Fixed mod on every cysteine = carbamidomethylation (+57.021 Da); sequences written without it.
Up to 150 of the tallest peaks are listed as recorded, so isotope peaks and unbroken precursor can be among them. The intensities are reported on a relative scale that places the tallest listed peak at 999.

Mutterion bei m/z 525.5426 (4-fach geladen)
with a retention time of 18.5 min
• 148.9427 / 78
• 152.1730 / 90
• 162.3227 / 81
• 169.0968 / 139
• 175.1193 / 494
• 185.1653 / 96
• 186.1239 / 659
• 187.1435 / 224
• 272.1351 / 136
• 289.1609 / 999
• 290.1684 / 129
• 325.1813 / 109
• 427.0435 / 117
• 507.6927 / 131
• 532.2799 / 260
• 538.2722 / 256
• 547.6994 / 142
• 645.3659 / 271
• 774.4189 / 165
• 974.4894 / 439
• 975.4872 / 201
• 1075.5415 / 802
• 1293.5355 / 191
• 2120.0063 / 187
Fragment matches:
| m/z | ion |
|---|---|
| 175.1193 | y1 |
| 289.1609 | y2 |
| 532.2799 | y4 |
| 645.3659 | y5 |
| 774.4189 | y6 |
| 974.4894 | y8 |
| 1075.5415 | y9 |
| 538.2722 | y9^2+ |
| 186.1239 | b2 |
| 272.1351 | y2-NH3 |
| 169.0968 | b2-NH3 |
| 290.1684 | b7-NH3^2+ |
| 975.4872 | y8 isotope |
Proposed peptides:
1. GKPAGKGTITITAEEIKDNR (fairly confident)
Mass error: +1.5 ppm
Intensity explained: 77%
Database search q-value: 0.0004
Species: Salmo salar
Measured neutral mass: 2098.141 Da
Order taken from the database: G1-K2, P3-I11, A13-E14, K17-D18

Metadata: Biological source: Salmo salar. Experimental condition: material: skin mucus; time: 7 weeks of feeding. The proteins were cleaved with trypsin. Fragmentation: HCD; instrument: Q Exactive.